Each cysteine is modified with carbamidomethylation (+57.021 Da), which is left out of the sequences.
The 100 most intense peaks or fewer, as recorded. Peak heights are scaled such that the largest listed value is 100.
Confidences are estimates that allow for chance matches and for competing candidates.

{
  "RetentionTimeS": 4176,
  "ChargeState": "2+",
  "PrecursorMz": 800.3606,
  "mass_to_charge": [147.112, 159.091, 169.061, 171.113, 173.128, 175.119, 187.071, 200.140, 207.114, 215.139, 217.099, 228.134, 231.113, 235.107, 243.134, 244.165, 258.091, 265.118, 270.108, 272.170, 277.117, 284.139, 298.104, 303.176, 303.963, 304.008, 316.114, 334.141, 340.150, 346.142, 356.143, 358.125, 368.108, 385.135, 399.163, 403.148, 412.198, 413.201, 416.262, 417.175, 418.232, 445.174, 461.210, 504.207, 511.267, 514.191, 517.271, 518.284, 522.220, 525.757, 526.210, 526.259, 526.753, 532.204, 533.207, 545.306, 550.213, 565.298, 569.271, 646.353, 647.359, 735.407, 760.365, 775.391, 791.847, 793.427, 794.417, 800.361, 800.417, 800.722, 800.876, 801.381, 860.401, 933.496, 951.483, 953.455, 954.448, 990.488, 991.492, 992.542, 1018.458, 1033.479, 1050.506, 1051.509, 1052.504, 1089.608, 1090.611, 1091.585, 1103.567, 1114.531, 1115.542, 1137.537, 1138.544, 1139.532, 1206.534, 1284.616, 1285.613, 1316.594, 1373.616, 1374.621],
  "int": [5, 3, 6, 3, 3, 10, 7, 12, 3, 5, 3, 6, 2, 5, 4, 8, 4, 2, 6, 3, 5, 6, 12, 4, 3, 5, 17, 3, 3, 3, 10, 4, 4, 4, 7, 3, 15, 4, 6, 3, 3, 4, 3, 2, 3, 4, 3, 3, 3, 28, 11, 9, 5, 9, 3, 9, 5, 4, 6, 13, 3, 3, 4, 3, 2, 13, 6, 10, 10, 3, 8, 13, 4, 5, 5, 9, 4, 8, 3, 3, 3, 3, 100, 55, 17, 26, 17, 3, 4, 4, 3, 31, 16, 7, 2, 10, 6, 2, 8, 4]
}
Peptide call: EGEFSPCFTELQR
Certainty: 99%
Other candidates: none in contention
Formula: C69H102N18O24S; Mass error: +2.0 ppm; Intensity explained: 57%; Bonds covered: 11 of 12; Neutral mass: 1598.707 Da; Residues whose order the peaks leave open: E1-G2
Assignments: {"169.061": "b2-H2O", "175.119": "y1", "187.071": "b2", "207.114": "FS-CO internal", "215.139": "EL-CO internal", "217.099": "FS-H2O internal", "235.107": "FS internal", "243.134": "EL internal", "258.091": "PC internal", "277.117": "EF internal", "298.104": "b3-H2O", "303.176": "y2", "316.114": "b3", "334.141": "GEF internal", "416.262": "y3", "445.174": "b4-H2O", "522.220": "a5", "525.757": "y8^2", "526.259": "y8^2 iso1", "532.204": "b5-H2O", "533.207": "b5-H2O iso1", "545.306": "y4", "550.213": "b5", "569.271": "y9^2", "646.353": "y5", "647.359": "y5 iso1", "791.847": "parent-NH3^2", "793.427": "y6", "800.361": "parent^2", "953.455": "y7", "1033.479": "y8-NH3", "1050.506": "y8", "1051.509": "y8 iso1", "1052.504": "y8 iso2", "1137.537": "y9", "1138.544": "y9 iso1", "1284.616": "y10", "1285.613": "y10 iso1"}

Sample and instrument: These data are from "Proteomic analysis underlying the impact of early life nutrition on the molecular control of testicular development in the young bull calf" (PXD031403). The biological source of the sample is Bos taurus. Sample details: material: testes parenchyma. Enzyme used for proteolysis: trypsin. Setup: Q Exactive, HCD.